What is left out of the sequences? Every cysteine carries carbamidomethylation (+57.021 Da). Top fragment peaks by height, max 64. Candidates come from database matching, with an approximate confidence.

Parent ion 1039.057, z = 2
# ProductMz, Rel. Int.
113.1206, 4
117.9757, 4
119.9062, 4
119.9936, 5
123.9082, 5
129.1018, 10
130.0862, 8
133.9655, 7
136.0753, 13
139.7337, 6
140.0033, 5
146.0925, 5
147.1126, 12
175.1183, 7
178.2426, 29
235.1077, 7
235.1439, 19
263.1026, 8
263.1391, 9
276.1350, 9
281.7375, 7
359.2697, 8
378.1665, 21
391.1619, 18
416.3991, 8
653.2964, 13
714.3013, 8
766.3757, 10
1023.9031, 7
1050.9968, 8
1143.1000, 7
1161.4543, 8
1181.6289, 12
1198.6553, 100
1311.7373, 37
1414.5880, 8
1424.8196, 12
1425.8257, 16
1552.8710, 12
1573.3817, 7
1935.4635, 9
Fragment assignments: 147.1126 is y1 +K, 359.2697 is y3 +IV, 1198.6553 is y11, 1311.7373 is y12 +L, 1424.8196 is y13 +I, 1552.8710 is y14 +Q, 263.1391 is b2 +YV, 378.1665 is b3 +D, 653.2964 is b5 +FQ, 766.3757 is b6 +I, 129.1018 is y1-H2O, 130.0862 is y1-NH3, 1181.6289 is y11-NH3, 235.1439 is a2, 235.1077 is internal-DF-CO, 263.1026 is internal-DF, 276.1350 is internal-FQ, 391.1619 is internal-DFQ, 136.0753 is immonium Y, 1425.8257 is y13 13C
Likeliest peptide: YVDFQILPSQADRNAIVK 0.90
Calculated mass: 2076.1004 Da
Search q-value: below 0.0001
Precursor neutral mass: 2076.099 Da
Order not shown by the fragments: Y1-V2, P8-A15, I16-V17

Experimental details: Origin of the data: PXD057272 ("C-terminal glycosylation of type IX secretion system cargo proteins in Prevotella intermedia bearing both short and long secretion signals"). Sample organism: Prevotella intermedia ATCC 25611 = DSM 20706. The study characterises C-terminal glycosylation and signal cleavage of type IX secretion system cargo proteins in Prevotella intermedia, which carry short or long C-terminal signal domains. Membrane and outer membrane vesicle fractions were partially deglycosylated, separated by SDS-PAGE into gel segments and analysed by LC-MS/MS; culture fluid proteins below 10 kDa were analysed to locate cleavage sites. Experimental condition: strain: ATCC 25611; medium: brain-heart infusion and tryptic soy broth with hemin, vitamin K and cysteine; time: 24 h growth. For digestion, trypsin was used. The measurements were made on Orbitrap Fusion Lumos.